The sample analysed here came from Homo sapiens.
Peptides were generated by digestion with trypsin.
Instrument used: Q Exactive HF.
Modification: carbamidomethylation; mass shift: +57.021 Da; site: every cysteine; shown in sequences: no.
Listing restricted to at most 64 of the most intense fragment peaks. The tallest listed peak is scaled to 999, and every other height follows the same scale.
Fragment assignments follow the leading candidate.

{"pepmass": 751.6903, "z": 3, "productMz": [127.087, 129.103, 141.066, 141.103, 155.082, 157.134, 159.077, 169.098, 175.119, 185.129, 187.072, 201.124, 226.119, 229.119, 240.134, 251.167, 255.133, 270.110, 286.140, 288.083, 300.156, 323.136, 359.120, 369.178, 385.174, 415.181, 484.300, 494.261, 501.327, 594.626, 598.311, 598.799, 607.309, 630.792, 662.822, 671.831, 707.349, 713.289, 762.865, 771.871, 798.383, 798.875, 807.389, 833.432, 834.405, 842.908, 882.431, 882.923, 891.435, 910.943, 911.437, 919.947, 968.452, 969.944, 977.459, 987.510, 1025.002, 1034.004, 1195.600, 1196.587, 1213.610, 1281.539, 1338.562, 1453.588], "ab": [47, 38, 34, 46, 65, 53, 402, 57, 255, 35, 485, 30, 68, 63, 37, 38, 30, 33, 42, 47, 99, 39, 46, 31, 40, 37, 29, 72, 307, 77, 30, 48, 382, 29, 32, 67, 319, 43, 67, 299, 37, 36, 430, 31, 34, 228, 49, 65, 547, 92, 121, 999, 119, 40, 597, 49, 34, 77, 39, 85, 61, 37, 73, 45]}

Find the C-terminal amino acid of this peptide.
Residue: arginine (R).

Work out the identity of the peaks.
ion	m/z
y1 +R	175.119
y4 +GLR	501.327
y4 2+	251.167
y8	987.510
y8 2+	494.261
y10 +PE	1213.610
y10 2+	607.309
y11 2+ +E	671.831
y12 2+ +A	707.349
y13 2+ +E	771.871
y14 2+ +A	807.389
y15 2+ +A	842.908
y16 2+ +P	891.435
y17 2+ +G	919.947
y18 2+ +D	977.459
y19 2+ +L	1034.004
b2 +DA	187.072
b3 +L	300.156
b4 +D	415.181
y4-NH3	484.300
y7-NH3	833.432
y10-H2O	1195.600
y10-NH3	1196.587
y10-NH3 2+	598.799
y11-H2O 2+	662.822
y13-H2O 2+	762.865
y14-H2O 2+	798.383
y14-NH3 2+	798.875
y16-H2O 2+	882.431
y16-NH3 2+	882.923
y17-H2O 2+	910.943
y17-NH3 2+	911.437
y18-H2O 2+	968.452
y19-H2O 2+	1025.002
a2	159.077
GP-CO internal	127.087
PA-CO internal	141.103
GP internal	155.082
AL-CO internal	157.134
PA internal	169.098
AL internal	185.129
LD-CO internal	201.124
GPA internal	226.119
LD internal	229.119
PAA internal	240.134
DGP internal	270.110
LDG internal	286.140
PAAE internal	369.178
PEHSFD internal	713.289

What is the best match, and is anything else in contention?
1. DALDGPAAEAEPEHSFDGLRR (very strong, 99%)